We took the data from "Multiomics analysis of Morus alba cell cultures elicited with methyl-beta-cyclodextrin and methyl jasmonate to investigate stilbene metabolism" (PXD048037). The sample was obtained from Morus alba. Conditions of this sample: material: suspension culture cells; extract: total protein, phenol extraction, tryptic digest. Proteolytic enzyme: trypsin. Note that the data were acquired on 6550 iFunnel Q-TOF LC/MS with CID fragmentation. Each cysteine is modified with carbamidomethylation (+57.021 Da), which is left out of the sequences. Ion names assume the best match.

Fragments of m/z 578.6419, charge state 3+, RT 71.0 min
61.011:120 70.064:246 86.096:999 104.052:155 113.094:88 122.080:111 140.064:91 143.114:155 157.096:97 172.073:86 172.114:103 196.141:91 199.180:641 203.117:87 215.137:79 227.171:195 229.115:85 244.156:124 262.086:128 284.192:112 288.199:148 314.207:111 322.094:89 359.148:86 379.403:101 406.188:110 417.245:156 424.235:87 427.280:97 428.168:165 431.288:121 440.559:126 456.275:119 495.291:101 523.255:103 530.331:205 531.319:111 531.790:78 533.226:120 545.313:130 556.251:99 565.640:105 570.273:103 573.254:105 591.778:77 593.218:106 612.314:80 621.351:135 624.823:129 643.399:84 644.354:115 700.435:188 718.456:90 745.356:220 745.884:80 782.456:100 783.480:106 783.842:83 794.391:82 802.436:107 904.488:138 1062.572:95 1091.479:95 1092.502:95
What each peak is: Imm-L/I 86.096; Imm-M 104.052; a2+ 199.180; b2+ 227.171; internal GM[Oxidation]G 262.086; y2+ 288.199; b3+ 314.207; y3+ 417.245; y7++ 424.235; y4+ 530.331; y10++ 531.790; y6+ 700.435; y15-H2O++ 745.356; y8+ 904.488; y10+ 1062.572
Call: LISDATASAGM[Oxidation]GLIELR
Certainty: high, 99%
Runners-up: none
Mods: oxidation on M11 | Molecular formula: C73H128N20O26S | Precursor mass error: +0.5 ppm | Share of listed intensity explained: 40% | Bond coverage: 9 of 16 | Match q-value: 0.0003 | Source protein: Prohibitin (L484_017655, W9S8G3) | Position in protein: 228-244 | Residues the ladder does not order: D4-A7, S8-A9, G12-L13, L16-R17